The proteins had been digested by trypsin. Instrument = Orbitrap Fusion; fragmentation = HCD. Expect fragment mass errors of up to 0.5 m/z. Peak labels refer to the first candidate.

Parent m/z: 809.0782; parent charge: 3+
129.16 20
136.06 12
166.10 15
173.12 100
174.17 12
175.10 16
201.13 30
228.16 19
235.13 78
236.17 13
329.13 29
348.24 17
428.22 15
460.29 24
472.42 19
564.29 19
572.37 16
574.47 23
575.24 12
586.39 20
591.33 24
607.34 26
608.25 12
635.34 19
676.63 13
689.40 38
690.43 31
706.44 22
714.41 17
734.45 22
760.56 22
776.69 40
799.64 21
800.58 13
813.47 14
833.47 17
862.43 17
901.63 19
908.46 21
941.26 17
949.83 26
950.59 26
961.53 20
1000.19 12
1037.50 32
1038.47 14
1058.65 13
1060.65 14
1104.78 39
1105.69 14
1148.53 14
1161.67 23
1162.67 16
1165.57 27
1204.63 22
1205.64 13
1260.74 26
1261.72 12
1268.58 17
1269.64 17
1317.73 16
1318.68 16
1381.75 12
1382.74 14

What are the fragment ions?
- a(2), 173.12
- y(13)++, 776.69
- b(19)++, 1104.78
- y(6)-NH3, 689.40
- y(8), 1037.50
- b(2), 201.13
- b(3), 329.13
- y(9), 1165.57
- b(12), 1260.74
- y(5), 607.34
- y(4), 460.29
- b(11), 1161.67
- y(6), 706.44
- y(7), 908.46
- y(1)-H2O, 129.16
- b(11)-H2O++, 572.37
- b(4), 428.22
- y(8) isotope, 1038.47
- y(9)-NH3, 1148.53
- b(12) isotope, 1261.72
- y(5) isotope, 608.25

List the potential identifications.
TVQVVPHITDAVQEW[Oxidation]VM[Oxidation]NQAK
Confidence: highly likely, 90%
Alternatives: -